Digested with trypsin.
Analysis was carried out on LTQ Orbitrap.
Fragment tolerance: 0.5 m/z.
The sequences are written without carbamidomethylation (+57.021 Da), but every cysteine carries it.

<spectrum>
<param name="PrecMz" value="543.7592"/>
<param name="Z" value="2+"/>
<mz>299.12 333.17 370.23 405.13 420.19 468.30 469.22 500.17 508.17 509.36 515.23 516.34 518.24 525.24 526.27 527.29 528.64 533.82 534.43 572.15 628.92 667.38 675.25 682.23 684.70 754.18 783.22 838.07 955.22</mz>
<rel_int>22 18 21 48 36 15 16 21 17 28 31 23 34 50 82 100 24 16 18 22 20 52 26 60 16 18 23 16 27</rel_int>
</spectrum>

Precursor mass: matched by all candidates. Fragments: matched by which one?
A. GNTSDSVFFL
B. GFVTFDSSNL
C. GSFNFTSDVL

Answer B: GFVTFDSSNL.

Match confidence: 0.99
Matched peaks:
y3: 333.17
b4: 405.13
y4: 420.19
b6: 667.38
y6: 682.23
b7: 754.18
y7: 783.22
b9: 955.22